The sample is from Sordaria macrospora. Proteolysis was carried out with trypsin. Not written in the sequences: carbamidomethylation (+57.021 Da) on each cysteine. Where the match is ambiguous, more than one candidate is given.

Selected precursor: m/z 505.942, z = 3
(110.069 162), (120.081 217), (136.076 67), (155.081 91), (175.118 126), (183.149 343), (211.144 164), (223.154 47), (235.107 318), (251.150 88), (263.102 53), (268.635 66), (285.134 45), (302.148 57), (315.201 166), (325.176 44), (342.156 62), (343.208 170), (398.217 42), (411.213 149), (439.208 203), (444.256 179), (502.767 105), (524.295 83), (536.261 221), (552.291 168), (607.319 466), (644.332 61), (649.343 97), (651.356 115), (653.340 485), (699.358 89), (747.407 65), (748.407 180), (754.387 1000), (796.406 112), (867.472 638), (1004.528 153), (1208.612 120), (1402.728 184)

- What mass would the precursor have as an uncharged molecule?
  That works out to 1514.804 Da: (m/z − 1.00728) × 3.

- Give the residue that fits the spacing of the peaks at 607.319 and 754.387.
  The peaks are 147.068 apart, matching phenylalanine (F) with residue mass 147.068.

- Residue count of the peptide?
  13 amino acid residues.

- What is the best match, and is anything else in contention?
  LPPGFHLFYTPAR, 99%

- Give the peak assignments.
  110.069: imm H, 120.081: imm F, 136.076: imm Y, 155.081: int. PG, 175.118: y(1), 183.149: a(2), 211.144: b(2), 223.154: int. HL-CO, 251.150: int. HL, 285.134: int. FH, 302.148: int. PGF, 325.176: b(6)^2, 342.156: int. GFH, 343.208: y(3), 398.217: int. FHL, 439.208: int. PGFH, 444.256: y(4), 502.767: y(8)^2, 536.261: int. PPGFH, 552.291: int. PGFHL, 607.319: y(5), 644.332: y(11)-H2O^2, 649.343: b(6), 653.340: y(11)^2, 699.358: int. PGFHLF, 754.387: y(6), 867.472: y(7), 1004.528: y(8), 1208.612: y(10), 1402.728: y(12)

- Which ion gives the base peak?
  m/z 754.387 is labelled y(6), which refers to the last 6 residues (FYTPAR), charge 1+.

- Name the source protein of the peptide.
  Protein PBN1 (SMACR_08100, A0A8S8ZMP2), residues 114 to 126.

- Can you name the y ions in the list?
  y1, y3, y4, y5, y6, y7, y8, y10, y11 and y12.

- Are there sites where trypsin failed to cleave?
  No site was missed.